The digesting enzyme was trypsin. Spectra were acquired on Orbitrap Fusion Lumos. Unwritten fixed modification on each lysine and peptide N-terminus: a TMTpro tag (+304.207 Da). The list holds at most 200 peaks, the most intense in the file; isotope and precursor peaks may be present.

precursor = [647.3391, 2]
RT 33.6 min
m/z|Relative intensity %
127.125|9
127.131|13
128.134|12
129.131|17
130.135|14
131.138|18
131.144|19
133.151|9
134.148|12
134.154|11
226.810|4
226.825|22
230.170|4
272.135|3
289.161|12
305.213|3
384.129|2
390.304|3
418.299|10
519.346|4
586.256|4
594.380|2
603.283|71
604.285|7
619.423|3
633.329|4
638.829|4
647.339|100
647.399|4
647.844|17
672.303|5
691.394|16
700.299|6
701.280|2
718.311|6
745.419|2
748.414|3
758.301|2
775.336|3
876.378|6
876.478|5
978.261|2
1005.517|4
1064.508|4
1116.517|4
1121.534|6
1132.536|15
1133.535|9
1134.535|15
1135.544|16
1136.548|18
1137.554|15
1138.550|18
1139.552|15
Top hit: LTGN[Deamidated]GQENR, 0.99
Molecular formula: C46[13C]7H89N15[15N]2O20; Theoretical neutral mass: 1292.6645 Da; Mass error: -0.7 ppm; Explained intensity: 69%; Bond coverage: 7 of 8; Protein: Uncharacterized protein (Bd1448, Q6MN17); Residues: 809-817; Observed mass: 1292.664 Da
Fragment ions:
y2 289.161
y5 603.283
y6 718.311
y7 775.336
y8 876.378
b1 418.299
b2 519.346
b4 691.394
b5 748.414
b6 876.478
b7 1005.517
y2-NH3 272.135
y5-NH3 586.256
y6-H2O 700.299
y6-NH3 701.280
y7-NH3 758.301
a1 390.304
prec-NH3 2+ 638.829
prec 2+ 647.339
tag ion 305.213
tag reporter 127.125
tag reporter 127.131
tag reporter 128.134
tag reporter 129.131
tag reporter 130.135
tag reporter 131.138
tag reporter 131.144
tag reporter 133.151
tag reporter 134.148
tag reporter 134.154
y5 isotope 604.285
prec 2+ isotope 647.844